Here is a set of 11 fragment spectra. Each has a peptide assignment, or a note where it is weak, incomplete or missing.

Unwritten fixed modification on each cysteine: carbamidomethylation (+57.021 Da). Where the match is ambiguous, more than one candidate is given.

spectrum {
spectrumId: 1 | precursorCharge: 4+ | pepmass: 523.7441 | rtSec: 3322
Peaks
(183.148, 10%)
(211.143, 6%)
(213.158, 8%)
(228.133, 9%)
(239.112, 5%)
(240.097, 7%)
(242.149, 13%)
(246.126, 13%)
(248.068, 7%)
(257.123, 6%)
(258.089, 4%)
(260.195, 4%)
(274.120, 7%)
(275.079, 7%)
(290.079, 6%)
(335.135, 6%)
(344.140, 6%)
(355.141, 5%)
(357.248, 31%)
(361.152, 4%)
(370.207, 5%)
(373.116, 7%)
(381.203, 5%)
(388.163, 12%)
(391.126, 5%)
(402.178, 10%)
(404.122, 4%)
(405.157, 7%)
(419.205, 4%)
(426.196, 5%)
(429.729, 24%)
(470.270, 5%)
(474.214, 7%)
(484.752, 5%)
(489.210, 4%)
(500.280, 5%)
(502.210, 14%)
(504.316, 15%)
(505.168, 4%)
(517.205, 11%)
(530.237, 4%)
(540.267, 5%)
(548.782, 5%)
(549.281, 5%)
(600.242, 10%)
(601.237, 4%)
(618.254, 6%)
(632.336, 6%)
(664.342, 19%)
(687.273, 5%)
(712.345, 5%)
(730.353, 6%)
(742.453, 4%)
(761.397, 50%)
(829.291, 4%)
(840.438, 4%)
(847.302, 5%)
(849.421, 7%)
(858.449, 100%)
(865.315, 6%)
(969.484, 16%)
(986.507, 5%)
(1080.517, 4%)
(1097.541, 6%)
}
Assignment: LNCETSCLQQPPCFPLK (99%)
Fragment assignments: 858.449 [y7], 761.397 [y6], 357.248 [y3], 429.729 [y7^2], 664.342 [y5], 969.484 [y8-NH3], 504.316 [y4], 502.210 [internal PPCF], 246.126 [internal CL-CO], 242.149 [internal LQ], 388.163 [b3], 517.205 [b4], 183.148 [internal PL-CO], 600.242 [b5-H2O], 402.178 [internal CLQ], 228.133 [b2], 373.116 [internal CET-H2O], 274.120 [internal CL], 275.079 [internal NC], 405.157 [internal PCF], 248.068 [internal SC], 1097.541 [y9-NH3], 865.315 [b7], 257.123 [internal QQ], 211.143 [internal PL], 618.254 [b5], 290.079 [internal CE], 391.126 [internal CET], 986.507 [y8], 355.141 [internal PPC], 712.345 [internal PPCFPL], 847.302 [b7-H2O], 381.203 [y6^2], 687.273 [b6-H2O], 370.207 [internal LQQ], 260.195 [y2], 489.210 [a4], 530.237 [internal CLQQ], 404.122 [internal NCE], 258.089 [internal PC], 361.152 [internal SCL], 505.168 [internal NCET]

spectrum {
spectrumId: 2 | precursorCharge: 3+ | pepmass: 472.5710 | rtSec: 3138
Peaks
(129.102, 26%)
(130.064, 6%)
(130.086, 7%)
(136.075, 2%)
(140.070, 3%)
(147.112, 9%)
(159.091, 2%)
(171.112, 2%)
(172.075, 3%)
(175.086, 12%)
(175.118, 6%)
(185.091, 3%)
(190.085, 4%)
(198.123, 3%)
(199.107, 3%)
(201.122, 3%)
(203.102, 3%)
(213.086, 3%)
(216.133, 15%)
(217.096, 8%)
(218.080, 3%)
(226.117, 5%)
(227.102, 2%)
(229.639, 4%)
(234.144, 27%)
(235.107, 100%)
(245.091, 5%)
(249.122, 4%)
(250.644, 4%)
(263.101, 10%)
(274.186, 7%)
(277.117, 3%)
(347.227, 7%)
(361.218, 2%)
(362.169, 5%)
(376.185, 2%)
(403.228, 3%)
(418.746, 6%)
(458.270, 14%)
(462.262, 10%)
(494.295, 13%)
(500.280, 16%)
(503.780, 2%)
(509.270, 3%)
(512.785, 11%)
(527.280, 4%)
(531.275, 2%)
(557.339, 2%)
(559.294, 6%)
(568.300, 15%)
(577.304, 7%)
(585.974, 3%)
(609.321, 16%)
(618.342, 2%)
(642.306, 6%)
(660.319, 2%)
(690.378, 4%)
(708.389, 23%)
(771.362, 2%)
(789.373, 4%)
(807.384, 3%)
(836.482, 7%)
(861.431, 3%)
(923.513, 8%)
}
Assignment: DFETSKVDFLSK (75%)
Fragment assignments: 235.107 [a2], 234.144 [y2], 129.102 [y1-H2O], 708.389 [y6], 609.321 [y5], 216.133 [y2-H2O], 568.300 [y10-H2O^2], 494.295 [y4], 512.785 [y9^2], 263.101 [b2], 462.262 [y8^2], 147.112 [y1], 923.513 [y8], 836.482 [y7], 130.086 [y1-NH3], 577.304 [y10^2], 347.227 [y3], 418.746 [y7^2], 362.169 [internal VDF], 245.091 [b2-H2O], 789.373 [b7-H2O], 249.122 [internal FE-CO], 690.378 [y6-H2O], 807.384 [b7], 201.122 [internal LS], 277.117 [internal FE], 376.185 [internal DFL], 503.780 [y9-H2O^2]

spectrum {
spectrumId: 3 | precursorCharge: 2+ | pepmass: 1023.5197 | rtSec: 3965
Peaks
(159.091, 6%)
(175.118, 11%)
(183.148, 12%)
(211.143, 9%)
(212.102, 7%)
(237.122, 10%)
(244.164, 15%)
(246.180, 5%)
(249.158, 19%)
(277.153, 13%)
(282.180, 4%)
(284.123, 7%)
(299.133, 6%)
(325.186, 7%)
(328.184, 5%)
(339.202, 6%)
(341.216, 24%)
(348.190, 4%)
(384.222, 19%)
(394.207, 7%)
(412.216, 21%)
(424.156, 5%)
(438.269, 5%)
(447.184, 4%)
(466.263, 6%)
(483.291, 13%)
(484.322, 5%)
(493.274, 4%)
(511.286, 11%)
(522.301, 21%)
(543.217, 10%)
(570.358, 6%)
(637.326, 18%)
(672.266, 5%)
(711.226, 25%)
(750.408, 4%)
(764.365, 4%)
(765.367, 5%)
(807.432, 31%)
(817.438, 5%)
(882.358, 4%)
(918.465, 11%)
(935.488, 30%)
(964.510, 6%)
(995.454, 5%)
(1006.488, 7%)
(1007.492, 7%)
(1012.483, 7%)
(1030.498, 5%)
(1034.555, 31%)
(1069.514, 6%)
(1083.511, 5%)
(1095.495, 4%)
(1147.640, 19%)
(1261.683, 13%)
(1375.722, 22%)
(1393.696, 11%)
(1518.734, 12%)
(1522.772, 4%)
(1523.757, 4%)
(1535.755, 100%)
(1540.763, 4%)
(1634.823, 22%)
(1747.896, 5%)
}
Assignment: SGGPLVCNNLVQGIDSFIR (99%)
Fragment assignments: 1535.755 [y13], 1034.555 [y9], 807.432 [y7], 935.488 [y8], 341.216 [internal LVQ], 1375.722 [y12], 1634.823 [y14], 412.216 [b5], 522.301 [y4], 384.222 [a5], 1147.640 [y10], 637.326 [y5], 1261.683 [y11], 483.291 [a6], 183.148 [internal PL-CO], 1518.734 [y13-NH3], 918.465 [y8-NH3], 175.118 [y1], 511.286 [b6], 211.143 [internal PL], 1012.483 [b10], 325.186 [internal GGPL], 212.102 [internal GGP], 394.207 [b5-H2O], 299.133 [b4], 995.454 [b10-NH3], 1747.896 [y15], 348.190 [internal SFI], 493.274 [b6-H2O], 750.408 [y6]

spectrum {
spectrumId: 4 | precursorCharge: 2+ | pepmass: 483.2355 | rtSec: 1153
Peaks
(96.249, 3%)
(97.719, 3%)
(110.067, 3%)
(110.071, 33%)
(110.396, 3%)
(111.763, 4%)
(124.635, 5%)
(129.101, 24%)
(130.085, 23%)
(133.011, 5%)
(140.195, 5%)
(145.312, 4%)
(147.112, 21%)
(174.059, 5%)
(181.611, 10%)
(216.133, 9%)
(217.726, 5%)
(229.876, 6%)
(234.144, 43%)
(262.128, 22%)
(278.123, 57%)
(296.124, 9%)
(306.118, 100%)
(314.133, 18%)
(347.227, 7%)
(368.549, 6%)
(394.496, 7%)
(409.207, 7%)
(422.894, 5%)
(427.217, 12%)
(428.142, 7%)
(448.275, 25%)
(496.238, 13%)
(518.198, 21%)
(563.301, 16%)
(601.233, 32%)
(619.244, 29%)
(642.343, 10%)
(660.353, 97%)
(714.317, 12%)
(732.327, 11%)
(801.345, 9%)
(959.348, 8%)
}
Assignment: [Glu->pyro-Glu]-EGHPDTLSK (75%)
Fragment assignments: 306.118 [b3], 660.353 [y6], 278.123 [a3], 234.144 [y2], 110.071 [immonium H], 601.233 [b6-H2O], 619.244 [b6], 448.275 [y4], 129.101 [y1-H2O], 130.085 [y1-NH3], 147.112 [y1], 518.198 [b5], 314.133 [internal PDT], 563.301 [y5], 427.217 [internal PDTL], 714.317 [b7-H2O], 732.327 [b7], 642.343 [y6-H2O], 296.124 [internal PDT-H2O], 216.133 [y2-H2O], 801.345 [b8-H2O], 347.227 [y3]

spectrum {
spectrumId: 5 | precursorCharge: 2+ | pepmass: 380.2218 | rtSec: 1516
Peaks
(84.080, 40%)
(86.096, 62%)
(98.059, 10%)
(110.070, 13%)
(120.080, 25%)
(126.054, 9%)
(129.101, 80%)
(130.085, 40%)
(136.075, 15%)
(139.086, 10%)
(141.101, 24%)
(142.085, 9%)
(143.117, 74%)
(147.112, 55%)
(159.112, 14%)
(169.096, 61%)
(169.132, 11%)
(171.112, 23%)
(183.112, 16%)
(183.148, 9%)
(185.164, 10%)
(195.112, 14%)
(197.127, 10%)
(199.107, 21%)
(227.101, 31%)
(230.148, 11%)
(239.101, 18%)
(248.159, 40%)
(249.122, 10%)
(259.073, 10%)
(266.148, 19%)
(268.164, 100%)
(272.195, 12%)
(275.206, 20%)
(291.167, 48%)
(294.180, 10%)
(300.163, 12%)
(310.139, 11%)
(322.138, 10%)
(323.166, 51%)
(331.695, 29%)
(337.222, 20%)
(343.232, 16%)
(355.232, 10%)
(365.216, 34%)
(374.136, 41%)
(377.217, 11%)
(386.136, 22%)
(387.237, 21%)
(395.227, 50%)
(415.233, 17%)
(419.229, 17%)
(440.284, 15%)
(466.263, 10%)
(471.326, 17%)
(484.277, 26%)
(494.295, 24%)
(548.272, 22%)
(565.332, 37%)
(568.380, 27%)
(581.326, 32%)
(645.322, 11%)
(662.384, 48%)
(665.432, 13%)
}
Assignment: PPAVFTK (99%)
Fragment assignments: 268.164 [internal PAV], 129.101 [y1-H2O], 147.112 [y1], 395.227 [y3], 662.384 [y6], 84.080 [immonium K-NH3], 130.085 [y1-NH3], 248.159 [y2], 565.332 [y5], 365.216 [b4], 331.695 [y6^2], 120.080 [immonium F], 494.295 [y4], 337.222 [a4], 266.148 [b3], 415.233 [internal PAVF], 419.229 [internal AVFT], 195.112 [b2], 230.148 [y2-H2O], 377.217 [y3-H2O]

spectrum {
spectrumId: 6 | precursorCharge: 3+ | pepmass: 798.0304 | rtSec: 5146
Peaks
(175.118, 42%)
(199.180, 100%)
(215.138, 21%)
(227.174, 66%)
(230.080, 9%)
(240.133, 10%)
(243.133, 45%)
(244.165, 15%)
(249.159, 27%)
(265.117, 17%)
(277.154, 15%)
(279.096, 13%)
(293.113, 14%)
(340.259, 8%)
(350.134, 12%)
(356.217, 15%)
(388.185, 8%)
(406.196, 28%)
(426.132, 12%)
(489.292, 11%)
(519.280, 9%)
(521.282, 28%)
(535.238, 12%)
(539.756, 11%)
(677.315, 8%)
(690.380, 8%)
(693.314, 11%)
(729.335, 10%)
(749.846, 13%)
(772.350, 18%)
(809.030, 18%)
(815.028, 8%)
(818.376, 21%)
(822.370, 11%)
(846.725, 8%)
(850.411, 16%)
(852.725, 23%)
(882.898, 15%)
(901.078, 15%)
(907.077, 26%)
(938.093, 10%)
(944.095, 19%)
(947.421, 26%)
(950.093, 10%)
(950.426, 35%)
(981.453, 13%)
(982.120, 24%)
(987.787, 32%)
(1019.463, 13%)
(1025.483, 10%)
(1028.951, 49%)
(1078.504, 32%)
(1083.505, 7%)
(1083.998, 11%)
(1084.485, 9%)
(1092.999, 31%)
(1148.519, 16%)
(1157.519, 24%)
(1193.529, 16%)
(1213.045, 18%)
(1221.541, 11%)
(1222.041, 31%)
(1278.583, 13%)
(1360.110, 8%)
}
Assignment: YDALDVVLYM[Oxidation]DPMCLDAFPK (90%)
Fragment assignments: 1078.504 [y9], 850.411 [y7], 1193.529 [y10], 244.165 [y2], 981.453 [y8], 279.096 [b2], 350.134 [b3], 539.756 [y9^2], 690.380 [y6], 677.315 [b6]

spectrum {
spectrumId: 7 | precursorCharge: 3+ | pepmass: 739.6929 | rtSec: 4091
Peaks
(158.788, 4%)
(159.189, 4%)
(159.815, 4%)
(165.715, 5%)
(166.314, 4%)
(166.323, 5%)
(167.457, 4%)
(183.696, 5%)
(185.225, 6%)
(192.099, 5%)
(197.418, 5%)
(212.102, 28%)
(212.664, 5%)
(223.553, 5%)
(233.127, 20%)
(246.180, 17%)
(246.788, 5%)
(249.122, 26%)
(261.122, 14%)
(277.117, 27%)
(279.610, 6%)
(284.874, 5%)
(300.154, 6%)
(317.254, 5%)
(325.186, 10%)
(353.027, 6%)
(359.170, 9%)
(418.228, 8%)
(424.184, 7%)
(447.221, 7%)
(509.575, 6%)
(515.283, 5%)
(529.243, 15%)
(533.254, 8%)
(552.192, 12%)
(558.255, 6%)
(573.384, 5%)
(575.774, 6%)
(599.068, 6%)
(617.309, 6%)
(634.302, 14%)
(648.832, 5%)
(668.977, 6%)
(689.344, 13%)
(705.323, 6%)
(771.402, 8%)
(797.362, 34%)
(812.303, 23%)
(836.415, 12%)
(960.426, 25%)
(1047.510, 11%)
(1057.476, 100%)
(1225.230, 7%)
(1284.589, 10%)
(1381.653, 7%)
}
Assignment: FELGLEFPNLPYYTDGDVK (75%)
Fragment assignments: 1057.476 [y9], 797.362 [y7], 212.102 [internal PN], 277.117 [b2], 249.122 [a2], 960.426 [y8], 233.127 [internal PY-CO], 246.180 [y2], 529.243 [y9^2], 634.302 [y6], 261.122 [internal PY], 689.344 [b6], 836.415 [b7], 1047.510 [b9], 325.186 [internal PNL], 359.170 [internal FPN], 418.228 [y4], 533.254 [y5], 1381.653 [y12], 447.221 [b4], 424.184 [internal PYY], 300.154 [internal ELG]

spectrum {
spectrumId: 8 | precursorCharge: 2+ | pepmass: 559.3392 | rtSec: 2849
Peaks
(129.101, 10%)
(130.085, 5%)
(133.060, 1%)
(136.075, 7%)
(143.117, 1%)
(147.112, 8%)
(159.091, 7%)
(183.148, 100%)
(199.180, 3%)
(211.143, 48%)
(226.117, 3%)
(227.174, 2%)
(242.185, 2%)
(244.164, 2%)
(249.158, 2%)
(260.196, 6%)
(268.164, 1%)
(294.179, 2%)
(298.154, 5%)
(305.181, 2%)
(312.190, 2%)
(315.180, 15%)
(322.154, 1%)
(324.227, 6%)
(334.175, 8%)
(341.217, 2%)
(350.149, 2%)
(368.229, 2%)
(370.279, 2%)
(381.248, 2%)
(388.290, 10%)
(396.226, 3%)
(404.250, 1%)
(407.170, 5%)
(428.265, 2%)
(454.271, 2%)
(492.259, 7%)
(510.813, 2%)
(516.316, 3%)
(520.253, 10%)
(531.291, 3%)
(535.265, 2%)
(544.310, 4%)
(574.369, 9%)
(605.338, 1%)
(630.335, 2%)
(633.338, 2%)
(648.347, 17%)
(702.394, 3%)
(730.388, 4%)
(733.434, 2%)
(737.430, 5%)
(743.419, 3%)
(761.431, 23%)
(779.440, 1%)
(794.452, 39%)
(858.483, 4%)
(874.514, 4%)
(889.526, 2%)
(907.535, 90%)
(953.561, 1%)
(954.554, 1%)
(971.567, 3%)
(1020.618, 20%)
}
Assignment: PILGYWKIK (99%)
Fragment assignments: 183.148 [a2], 907.535 [y7], 211.143 [b2], 794.452 [y6], 1020.618 [y8], 315.180 [internal WK], 129.101 [y1-H2O], 520.253 [internal LGYW], 388.290 [y3], 574.369 [y4], 334.175 [internal LGY], 147.112 [y1], 136.075 [immonium Y], 159.091 [immonium W], 260.196 [y2], 324.227 [b3], 737.430 [y5], 407.170 [internal GYW], 130.085 [y1-NH3], 544.310 [b5], 858.483 [b7], 730.388 [b6], 702.394 [a6], 516.316 [a5], 199.180 [internal IL-CO], 971.567 [b8], 381.248 [b4], 350.149 [internal YW], 454.271 [y7^2], 535.265 [internal GYWK], 227.174 [internal IL], 242.185 [y2-H2O], 370.279 [y3-H2O], 428.265 [internal WKI], 510.813 [y8^2], 322.154 [internal YW-CO], 953.561 [b8-H2O]

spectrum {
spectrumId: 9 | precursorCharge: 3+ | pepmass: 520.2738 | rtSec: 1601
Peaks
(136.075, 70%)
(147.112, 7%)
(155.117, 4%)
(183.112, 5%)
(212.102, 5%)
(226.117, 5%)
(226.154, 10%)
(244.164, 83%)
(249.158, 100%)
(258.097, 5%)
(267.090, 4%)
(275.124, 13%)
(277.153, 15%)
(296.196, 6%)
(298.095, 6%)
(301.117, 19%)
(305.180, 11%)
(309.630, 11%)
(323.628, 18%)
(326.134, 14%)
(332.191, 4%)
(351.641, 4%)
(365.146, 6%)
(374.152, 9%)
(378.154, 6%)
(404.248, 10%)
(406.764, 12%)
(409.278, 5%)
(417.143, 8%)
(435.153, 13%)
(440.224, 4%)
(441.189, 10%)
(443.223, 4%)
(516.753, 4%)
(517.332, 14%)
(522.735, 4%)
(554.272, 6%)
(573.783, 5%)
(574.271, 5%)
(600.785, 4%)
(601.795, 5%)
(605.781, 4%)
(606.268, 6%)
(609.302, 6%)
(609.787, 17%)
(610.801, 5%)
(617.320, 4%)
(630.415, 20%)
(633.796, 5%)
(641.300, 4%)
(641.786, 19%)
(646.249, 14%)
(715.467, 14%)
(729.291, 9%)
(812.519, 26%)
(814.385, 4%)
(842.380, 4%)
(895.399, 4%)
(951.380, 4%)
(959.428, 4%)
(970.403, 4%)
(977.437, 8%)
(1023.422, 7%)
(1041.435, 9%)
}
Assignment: HHCPNTPIILAGTK (75%)
Fragment assignments: 812.519 [y8], 323.628 [b5^2], 715.467 [y7], 646.249 [b5], 275.124 [b2], 435.153 [b3], 406.764 [y8^2], 305.180 [y3], 729.291 [b6-H2O], 374.152 [b6^2], 417.143 [b3-H2O], 147.112 [y1], 365.146 [b6-H2O^2]

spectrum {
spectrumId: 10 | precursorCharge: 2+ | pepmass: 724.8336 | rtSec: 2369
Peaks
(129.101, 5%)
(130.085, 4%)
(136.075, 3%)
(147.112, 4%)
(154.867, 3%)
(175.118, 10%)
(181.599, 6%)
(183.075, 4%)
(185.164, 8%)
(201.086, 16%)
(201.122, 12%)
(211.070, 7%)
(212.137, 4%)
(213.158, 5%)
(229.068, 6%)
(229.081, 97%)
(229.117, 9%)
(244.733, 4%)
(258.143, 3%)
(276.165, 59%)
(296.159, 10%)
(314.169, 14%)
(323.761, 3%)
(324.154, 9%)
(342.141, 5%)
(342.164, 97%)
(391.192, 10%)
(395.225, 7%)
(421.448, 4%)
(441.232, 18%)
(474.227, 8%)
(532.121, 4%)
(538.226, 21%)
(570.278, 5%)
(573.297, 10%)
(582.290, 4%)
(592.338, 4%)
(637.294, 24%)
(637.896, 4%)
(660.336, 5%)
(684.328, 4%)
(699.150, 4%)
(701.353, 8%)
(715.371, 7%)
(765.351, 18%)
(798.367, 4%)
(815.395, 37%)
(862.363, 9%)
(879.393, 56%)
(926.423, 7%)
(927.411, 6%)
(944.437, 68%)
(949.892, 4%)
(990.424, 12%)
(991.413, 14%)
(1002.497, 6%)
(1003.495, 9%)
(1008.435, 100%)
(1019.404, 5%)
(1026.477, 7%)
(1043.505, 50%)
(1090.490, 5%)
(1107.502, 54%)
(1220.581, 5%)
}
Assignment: [Acetyl]-ADIVENQVM[Oxidation]DTR (85%)
Fragment assignments: 1008.435 [y8], 229.081 [b2], 342.164 [b3], 944.437 [y8-CH4SO], 276.165 [y2], 879.393 [y7], 1107.502 [y9], 1043.505 [y9-CH4SO], 815.395 [y7-CH4SO], 637.294 [y5], 538.226 [y4], 765.351 [y6], 441.232 [b4], 201.086 [a2], 314.169 [a3], 991.413 [y8-NH3], 201.122 [internal DI-CO], 990.424 [y8-H2O], 175.118 [y1], 391.192 [y3], 573.297 [y5-CH4SO], 229.117 [internal DI], 324.154 [b3-H2O], 862.363 [y7-NH3], 474.227 [y4-CH4SO], 185.164 [internal IV-CO], 701.353 [y6-CH4SO], 211.070 [b2-H2O], 570.278 [b5], 1220.581 [y10], 213.158 [internal IV]

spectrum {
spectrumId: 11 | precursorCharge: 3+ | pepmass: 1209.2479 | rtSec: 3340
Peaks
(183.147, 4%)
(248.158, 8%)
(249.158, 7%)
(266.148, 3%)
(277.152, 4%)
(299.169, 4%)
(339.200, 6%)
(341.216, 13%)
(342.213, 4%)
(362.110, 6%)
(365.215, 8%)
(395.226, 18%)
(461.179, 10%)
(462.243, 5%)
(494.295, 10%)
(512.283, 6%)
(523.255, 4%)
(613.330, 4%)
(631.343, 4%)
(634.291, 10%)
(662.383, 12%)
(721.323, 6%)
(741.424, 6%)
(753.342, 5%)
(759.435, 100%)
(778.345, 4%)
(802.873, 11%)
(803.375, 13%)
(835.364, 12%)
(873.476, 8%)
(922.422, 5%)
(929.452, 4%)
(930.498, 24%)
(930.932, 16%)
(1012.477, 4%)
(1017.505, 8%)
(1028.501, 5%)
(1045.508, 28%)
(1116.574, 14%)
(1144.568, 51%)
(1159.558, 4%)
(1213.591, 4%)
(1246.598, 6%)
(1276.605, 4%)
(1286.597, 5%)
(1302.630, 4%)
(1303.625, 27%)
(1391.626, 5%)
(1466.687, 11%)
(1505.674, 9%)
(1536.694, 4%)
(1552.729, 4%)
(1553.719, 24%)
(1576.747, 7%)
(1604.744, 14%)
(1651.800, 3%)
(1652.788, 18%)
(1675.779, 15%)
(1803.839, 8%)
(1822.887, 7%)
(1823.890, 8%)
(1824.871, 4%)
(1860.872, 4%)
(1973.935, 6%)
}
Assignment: SAFRGDSGGPLVCSNVAQGIVSYGSNN[Deamidated]GNPPAVFTK (75%); else SAFRGDSGGPLVCSNVAQGIVSYGSN[Deamidated]NGNPPAVFTK (20%)
Same sequence; the site is what is uncertain.
Fragment assignments (first sequence): 759.435 [y7], 1144.568 [b12], 1045.508 [b11], 1303.625 [y13], 1553.719 [y15], 930.498 [y9], 395.226 [y3], 1652.788 [y16], 930.932 [b19^2], 1675.779 [b17], 1116.574 [a12], 1604.744 [b16], 803.375 [b16^2+i], 835.364 [b9], 662.383 [y6], 1466.687 [y14], 802.873 [b16^2], 634.291 [b6], 461.179 [internal VCSN], 494.295 [y4], 1505.674 [b15], 1823.890 [y18+i], 365.215 [internal PPAV], 1803.839 [b18], 1017.505 [a11], 873.476 [y8], 248.158 [y2], 1576.747 [a16], 1822.887 [y18], 362.110 [internal CSN], 741.424 [y7-H2O], 1246.598 [y12], 1973.935 [b20], 721.323 [b7], 512.283 [internal PPAVF], 753.342 [b15^2], 1286.597 [b13-H2O], 462.243 [b4], 922.422 [b19-NH3^2], 1028.501 [y10-NH3], 1391.626 [b14], 523.255 [b11^2], 1159.558 [y11], 1536.694 [y15-NH3], 299.169 [internal VAQ], 1860.872 [b19], 778.345 [b8], 613.330 [internal PPAVFT], 266.148 [internal PPA], 1651.800 [y33-H2O^2]

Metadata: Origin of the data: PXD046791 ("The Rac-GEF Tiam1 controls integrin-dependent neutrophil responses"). Organism of origin: Mus musculus. GST-Rac1-G15A pull-down on glutathione beads from fMLP-treated neutrophils; short SDS-PAGE, in-gel trypsin digestion, high-pH reversed-phase fractionation into four fractions (Oasis HLB tips); nanoLC-MS/MS on Orbitrap with FAIMS-Pro. Sample details: material: neutrophils; treatment: fMLP; bait GST-Rac1-G15A; extract: GST-Rac1-G15A pull-down, high-pH reversed-phase fractions. Digest: trypsin. Measured on Orbitrap Fusion Lumos (HCD).